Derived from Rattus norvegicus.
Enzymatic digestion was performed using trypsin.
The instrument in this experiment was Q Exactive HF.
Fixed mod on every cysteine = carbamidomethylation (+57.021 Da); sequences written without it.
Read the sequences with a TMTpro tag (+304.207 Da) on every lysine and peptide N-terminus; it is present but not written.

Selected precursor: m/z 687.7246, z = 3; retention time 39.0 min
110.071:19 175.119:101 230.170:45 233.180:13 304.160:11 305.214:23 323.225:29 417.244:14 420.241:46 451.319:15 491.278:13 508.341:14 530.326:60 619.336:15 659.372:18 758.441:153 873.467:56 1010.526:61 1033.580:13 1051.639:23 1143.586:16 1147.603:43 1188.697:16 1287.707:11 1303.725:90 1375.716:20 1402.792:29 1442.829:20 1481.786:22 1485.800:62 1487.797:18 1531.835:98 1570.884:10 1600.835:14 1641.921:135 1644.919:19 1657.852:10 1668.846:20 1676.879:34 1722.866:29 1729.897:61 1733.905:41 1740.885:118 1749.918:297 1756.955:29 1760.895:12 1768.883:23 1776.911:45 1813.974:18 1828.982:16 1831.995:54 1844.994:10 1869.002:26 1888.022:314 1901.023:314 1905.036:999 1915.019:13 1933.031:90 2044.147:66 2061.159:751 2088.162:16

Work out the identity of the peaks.
y1	175.119
y2	304.160
y3	417.244
y4	530.326
y5	659.372
y6	758.441
y7	873.467
y8	1010.526
y9	1442.829
y10	1570.884
y11	1641.921
b1	420.241
b2	491.278
b3	619.336
b4	1051.639
b5	1188.697
b6	1303.725
b7	1402.792
b8	1531.835
b9	1644.919
prec	2061.159
H immonium	110.071
intact tag	305.214

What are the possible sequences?
DAQKHDVELLER (99%)

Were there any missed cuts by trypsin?
1 missed, following K4.